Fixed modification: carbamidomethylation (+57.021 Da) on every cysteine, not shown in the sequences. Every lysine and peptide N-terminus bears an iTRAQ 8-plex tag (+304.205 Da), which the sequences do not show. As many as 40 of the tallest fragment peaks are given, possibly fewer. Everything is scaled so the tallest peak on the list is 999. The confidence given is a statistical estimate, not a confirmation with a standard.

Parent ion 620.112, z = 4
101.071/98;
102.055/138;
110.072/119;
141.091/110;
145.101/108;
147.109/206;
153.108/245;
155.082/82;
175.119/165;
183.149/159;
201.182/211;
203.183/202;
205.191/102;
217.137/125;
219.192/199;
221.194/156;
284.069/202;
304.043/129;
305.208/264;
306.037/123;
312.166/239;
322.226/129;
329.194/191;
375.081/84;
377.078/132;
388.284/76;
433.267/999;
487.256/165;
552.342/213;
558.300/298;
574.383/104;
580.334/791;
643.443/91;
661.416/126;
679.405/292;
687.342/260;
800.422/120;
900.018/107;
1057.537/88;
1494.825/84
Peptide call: QFVPIKVEQIEAGTPGR
How sure: 99%
Molecular formula: C98[13C]14H185N29[15N]2O31; Calculated monoisotopic mass: 2476.4263 Da; Bonds covered: 11 of 16; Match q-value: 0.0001; Observed mass: 2476.419 Da; Order not shown by the fragments: P4-K6, E8-Q9, G13-T14, P15-G16
Ions assigned:
- immonium Q, 101.071
- immonium E, 102.055
- PG internal, 155.082
- y1+, 175.119
- y3-NH3+, 312.166
- y3+, 329.194
- b1+, 433.267
- y5+, 487.256
- a2+, 552.342
- y6+, 558.300
- b2+, 580.334
- PIK internal, 643.443
- b6++, 661.416
- b3+, 679.405
- y7+, 687.342
- y8+, 800.422
- y14++, 900.018
- y10+, 1057.537

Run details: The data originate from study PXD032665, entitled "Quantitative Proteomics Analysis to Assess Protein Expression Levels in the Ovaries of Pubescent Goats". Origin (species): Capra hircus. Recorded for this sample: strain: Anhui white goat; material: ovary; itraq mix: prepubertal and pubertal ovaries. Proteolysis was carried out with trypsin. Spectra were acquired on Q Exactive HF.